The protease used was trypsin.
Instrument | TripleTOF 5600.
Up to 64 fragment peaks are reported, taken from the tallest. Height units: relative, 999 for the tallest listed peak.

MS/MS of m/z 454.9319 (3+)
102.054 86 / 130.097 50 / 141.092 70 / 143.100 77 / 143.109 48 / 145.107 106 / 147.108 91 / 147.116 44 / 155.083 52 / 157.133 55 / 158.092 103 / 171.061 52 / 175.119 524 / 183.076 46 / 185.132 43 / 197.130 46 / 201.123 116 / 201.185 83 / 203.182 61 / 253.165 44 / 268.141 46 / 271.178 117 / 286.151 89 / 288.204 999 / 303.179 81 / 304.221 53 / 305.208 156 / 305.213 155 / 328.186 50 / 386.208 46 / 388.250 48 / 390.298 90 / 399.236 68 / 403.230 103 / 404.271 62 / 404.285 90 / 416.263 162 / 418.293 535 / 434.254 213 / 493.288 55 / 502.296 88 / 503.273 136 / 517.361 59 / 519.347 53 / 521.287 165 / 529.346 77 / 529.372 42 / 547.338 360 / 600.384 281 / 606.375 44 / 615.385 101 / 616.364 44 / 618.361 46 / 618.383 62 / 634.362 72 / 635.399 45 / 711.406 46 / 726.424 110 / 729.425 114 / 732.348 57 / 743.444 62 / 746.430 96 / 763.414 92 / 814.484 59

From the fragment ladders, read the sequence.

The precursor ion (m/z 454.9319, charge 3+) has a neutral mass of 1361.774 Da.

The y ladder begins at 19.018 (water plus a proton) and is read from the C-terminus:
y1 175.119: +156.101 = R
y2 303.179: +128.060 = Q
y3 416.263: +113.084 = L/I
y4 529.346: +113.083 = L/I
y5 600.384: +71.038 = A
y6 729.425: +129.041 = E
Spacing between the final y ion and MH+: 633.36 = a stretch that the mass alone does not identify

The b series goes from the N-terminus, and its starting value is a proton (1.007):
b1 434.254: +433.247 = E with the terminal +304.21
b2 521.287: +87.033 = S
b4 763.414: +242.127 = tentatively E + L/I, order unknown

b 521.287 plus y 729.425 differs from the neutral mass plus two protons by 113.08 = L/I

The peptide that matches is (+304.21)-ESLEALLQR, with a calculated mass of 1361.782 Da. Caveat: nothing in these steps tells L from I.

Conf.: 99%
Fragment matches:
y1 175.119
y2 303.179
y3 416.263
y4 529.346
y5 600.384
y6 729.425
b1 434.254
b2 521.287
b4 763.414
y1-NH3 158.092
y2-NH3 286.151
y3-NH3 399.236
y6-H2O 711.406
b2-H2O 503.273
b3-H2O 616.364
a2 493.288
a3 606.375
imm E 102.054
tag ion 305.213